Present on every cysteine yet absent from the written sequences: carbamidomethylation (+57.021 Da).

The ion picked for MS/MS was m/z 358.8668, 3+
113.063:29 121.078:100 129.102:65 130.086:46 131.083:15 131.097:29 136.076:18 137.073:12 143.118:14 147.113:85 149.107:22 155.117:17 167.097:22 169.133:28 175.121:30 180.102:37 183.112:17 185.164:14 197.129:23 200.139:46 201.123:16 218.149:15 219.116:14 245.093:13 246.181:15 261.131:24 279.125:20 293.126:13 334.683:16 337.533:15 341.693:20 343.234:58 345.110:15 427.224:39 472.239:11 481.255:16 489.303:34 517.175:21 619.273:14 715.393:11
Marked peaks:
147.11 → y1
246.18 → y2
343.23 → y3
715.39 → y6
481.26 → y8^2
129.10 → y1-H2O
130.09 → y1-NH3
197.13 → b2-CH4SO
337.53 → parent-CH4SO^3
472.24 → internal-VEKD
Peptide matches: {"IM(+15.99)VEKDPVK": 0.99}
Modifications: oxidation on M2 | Chemical formula: C47H83N11O15S | Precursor error: -0.5 ppm | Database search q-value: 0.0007 | Source protein: Photosystem I P700 chlorophyll a apoprotein A1 (psaA, Q8MFA3) | Protein's organism: Physcomitrium patens | Order not shown by the fragments: M2-V3, E4-D6

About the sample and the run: The sample comes from Physcomitrium patens. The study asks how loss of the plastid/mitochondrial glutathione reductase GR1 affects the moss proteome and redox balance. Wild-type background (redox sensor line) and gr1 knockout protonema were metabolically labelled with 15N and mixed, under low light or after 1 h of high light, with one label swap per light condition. Protease used: trypsin. Mass spectrometer Q Exactive, fragmentation HCD.